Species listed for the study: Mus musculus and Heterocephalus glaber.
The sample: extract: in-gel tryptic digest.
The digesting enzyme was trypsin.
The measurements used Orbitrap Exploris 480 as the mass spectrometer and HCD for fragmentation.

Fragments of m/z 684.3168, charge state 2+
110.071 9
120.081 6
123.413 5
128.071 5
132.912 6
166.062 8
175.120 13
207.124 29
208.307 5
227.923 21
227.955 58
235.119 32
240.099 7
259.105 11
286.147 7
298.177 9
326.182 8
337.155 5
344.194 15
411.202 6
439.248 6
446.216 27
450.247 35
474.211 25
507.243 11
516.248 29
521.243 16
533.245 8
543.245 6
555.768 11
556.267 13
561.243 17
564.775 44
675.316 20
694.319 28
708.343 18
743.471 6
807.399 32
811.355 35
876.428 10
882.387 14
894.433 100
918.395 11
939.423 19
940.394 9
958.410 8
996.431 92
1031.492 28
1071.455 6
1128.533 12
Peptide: (-17.03)-QQPHSLEDFQR
Match confidence: 90%
Modified residues: cyclisation to pyroglutamate on the N-terminus | Chemical formula: C59H86N18O20 | Monoisotopic mass: 1366.6266 Da | Protein: 3-hydroxyacyl-CoA dehydrogenase type-2 (Hsd17b10, G5BAY5) | Protein's organism: Heterocephalus glaber | Neutral mass: 1366.619 Da
Identified fragments: 894.433 is y7, 564.775 is y9++, 450.247 is y3, 235.119 is internal PH, 807.399 is y6, 207.124 is internal PH-CO, 516.248 is y8++, 694.319 is y5, 1031.492 is y8, 446.216 is a4, 474.211 is b4, 675.316 is precursor-H2O++, 561.243 is b5, 175.120 is y1, 556.267 is y9-NH3++, 1128.533 is y9, 918.395 is b8, 507.243 is y8-H2O++, 555.768 is y9-H2O++, 876.428 is y7-H2O, 110.071 is imm H, 533.245 is b9++, 240.099 is b2, 286.147 is y2-NH3, 120.081 is imm F, 337.155 is b3